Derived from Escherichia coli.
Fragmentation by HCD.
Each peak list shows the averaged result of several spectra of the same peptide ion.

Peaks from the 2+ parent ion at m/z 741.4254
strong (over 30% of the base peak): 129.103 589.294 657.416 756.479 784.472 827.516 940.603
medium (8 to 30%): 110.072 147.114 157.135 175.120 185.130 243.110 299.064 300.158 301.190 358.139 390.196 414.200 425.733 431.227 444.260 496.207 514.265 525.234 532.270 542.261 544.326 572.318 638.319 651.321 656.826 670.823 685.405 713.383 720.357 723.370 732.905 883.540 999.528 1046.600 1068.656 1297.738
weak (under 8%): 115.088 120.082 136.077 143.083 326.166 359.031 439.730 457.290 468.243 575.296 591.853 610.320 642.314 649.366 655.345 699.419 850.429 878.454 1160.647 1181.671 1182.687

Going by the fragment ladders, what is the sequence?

The precursor, m/z 741.4254 with charge state 2+, has neutral mass 1480.836 Da.

y series (read from the C-terminus; start 19.018, water plus a proton):
y1 147.114: +128.096 = K
y3 301.190: +154.076 = a gap that fits G + P (order open)
y4 457.290: +156.100 = R
y5 544.326: +87.036 = S
y6 657.416: +113.090 = L/I
y7 756.479: +99.063 = V
y8 827.516: +71.037 = A
y9 940.603: +113.087 = L/I
y10 1068.656: +128.053 = Q
y11 1182.687: +114.031 = N
From the final y ion to the whole peptide (MH+): 299.16 = a gap that fits L/I + W (order open)

b ions, from the N-terminus, starting at a proton (1.007):
b2 185.130: +184.123 = a gap that fits A + L/I (order open)
b3 300.158: +115.028 = D
b4 414.200: +114.042 = N
b5 542.261: +128.061 = Q
b6 655.345: +113.084 = L/I
b 1181.671: +526.326 = unidentified residues
The gap from the last b ion to the whole peptide (MH+, less water) is 282.16, which corresponds to unidentified residues

So far the sequence reads (184.123 Da)DNQLAVLSR(154.076 Da)K, with masses in place of the unread parts. L = Leu or Ile.

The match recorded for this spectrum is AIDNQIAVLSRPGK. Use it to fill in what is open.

184.123: AI, 184.121 by calculation
154.076: PG, 154.074 by calculation
Its calculated mass is 1480.836 Da, and the precursor gives 1480.836.

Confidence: confident
Marked peaks: 129.103 = y(1)-H2O; 147.114 = y(1); 157.135 = a(2); 185.130 = b(2); 243.110 = internal NQ; 300.158 = b(3); 301.190 = y(3); 358.139 = internal DNQ; 414.200 = b(4); 457.290 = y(4); 514.265 = a(5); 525.234 = b(5)-NH3; 542.261 = b(5); 544.326 = y(5); 591.853 = y(11)^2+; 638.319 = b(6)-NH3; 649.366 = y(12)^2+; 655.345 = b(6); 657.416 = y(6); 756.479 = y(7); 827.516 = y(8); 940.603 = y(9); 1068.656 = y(10); 1181.671 = b(11); 1182.687 = y(11); 1297.738 = y(12)